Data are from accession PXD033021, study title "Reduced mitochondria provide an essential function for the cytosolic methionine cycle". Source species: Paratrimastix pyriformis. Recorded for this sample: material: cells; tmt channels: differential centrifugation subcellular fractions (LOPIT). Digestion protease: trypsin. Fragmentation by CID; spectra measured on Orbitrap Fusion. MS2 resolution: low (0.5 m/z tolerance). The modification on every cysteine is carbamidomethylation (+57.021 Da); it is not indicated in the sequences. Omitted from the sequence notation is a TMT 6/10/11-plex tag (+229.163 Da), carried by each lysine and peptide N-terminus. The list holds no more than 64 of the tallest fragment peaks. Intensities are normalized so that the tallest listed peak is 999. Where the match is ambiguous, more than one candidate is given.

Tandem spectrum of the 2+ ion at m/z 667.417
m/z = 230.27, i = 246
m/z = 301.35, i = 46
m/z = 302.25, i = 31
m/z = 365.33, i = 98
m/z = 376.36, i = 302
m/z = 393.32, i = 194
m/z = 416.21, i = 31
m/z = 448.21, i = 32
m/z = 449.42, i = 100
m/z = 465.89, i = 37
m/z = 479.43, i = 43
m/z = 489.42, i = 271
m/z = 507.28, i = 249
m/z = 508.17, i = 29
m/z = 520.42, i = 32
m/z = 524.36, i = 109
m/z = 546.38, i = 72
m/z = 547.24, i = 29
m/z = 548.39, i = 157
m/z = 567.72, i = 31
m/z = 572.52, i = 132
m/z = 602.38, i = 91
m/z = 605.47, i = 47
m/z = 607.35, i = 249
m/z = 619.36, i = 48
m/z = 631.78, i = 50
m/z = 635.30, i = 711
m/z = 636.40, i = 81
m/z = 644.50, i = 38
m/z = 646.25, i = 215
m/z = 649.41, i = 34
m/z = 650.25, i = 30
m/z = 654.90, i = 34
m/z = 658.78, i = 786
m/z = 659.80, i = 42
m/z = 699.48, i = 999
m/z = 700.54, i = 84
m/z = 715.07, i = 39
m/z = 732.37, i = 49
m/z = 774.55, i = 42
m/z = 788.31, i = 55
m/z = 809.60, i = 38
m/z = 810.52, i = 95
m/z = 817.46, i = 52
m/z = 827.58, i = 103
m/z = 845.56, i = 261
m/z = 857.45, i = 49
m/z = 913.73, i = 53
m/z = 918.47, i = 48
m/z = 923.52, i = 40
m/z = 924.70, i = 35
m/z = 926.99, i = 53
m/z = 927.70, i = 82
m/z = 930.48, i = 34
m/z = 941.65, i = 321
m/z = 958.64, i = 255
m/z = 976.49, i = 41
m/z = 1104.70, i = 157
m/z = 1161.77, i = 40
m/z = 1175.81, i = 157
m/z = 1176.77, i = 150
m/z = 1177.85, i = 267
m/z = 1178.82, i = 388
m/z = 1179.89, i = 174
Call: YNQPILK, 99%
Modifications: only the fixed ones
Formula: C57[13C]8H106N12[15N]2O15
Matched intensity: 60%
Cleavages seen: 6 of 6
Source protein: Cilia- and flagella-associated protein 44 (PAPYR_294, A0ABQ8UVC0)
Residues: 204-210
Protein's organism: Paratrimastix pyriformis
Neutral mass: 1332.819 Da
Stretches of unproven order: none
Identified fragments: 365.33 is a1; 376.36 is y1; 393.32 is b1; 479.43 is a2; 489.42 is y2; 507.28 is b2; 508.17 is b2 iso1; 602.38 is y3; 607.35 is a3; 635.30 is b3; 636.40 is b3 iso1; 658.78 is parent-H2O 2+; 699.48 is y4; 700.54 is y4 iso1; 732.37 is b4; 809.60 is y5-H2O; 810.52 is y5-NH3; 827.58 is y5; 845.56 is b5; 941.65 is y6; 958.64 is b6